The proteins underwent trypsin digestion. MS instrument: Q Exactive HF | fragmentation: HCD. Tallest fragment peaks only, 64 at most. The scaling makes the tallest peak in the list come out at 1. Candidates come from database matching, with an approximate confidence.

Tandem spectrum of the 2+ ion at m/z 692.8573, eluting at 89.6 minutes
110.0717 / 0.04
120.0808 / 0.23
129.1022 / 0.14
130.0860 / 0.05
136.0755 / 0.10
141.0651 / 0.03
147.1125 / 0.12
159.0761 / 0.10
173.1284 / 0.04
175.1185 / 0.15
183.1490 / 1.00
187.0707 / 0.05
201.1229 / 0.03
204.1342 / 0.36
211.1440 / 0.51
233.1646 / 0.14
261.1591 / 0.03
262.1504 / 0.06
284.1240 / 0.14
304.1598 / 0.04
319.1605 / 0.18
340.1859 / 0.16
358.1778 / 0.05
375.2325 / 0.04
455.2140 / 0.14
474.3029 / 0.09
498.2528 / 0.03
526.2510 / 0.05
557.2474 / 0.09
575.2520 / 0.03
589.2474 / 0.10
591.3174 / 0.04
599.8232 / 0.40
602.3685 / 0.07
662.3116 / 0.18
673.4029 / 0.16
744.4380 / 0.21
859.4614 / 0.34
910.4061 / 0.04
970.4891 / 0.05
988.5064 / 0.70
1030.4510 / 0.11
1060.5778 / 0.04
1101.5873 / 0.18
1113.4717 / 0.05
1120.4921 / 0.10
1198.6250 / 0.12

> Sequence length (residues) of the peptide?
Its length is 13 residues.

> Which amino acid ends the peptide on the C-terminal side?
Arginine (R)

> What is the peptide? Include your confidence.
GEPIEDAAQVISR
Confidence in the match: high, 99%

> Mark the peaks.
159.0761 (a2); 173.1284 (internal IS-CO); 175.1185 (y1); 183.1490 (internal PI-CO); 187.0707 (b2); 201.1229 (internal IS); 211.1440 (internal PI); 262.1504 (y2); 284.1240 (b3); 340.1859 (internal EPI); 375.2325 (y3); 455.2140 (internal PIED); 474.3029 (y4); 498.2528 (a5); 526.2510 (b5); 591.3174 (y11-NH3++); 599.8232 (y11++); 673.4029 (y6); 744.4380 (y7); 859.4614 (y8); 970.4891 (y9-H2O); 988.5064 (y9); 1101.5873 (y10)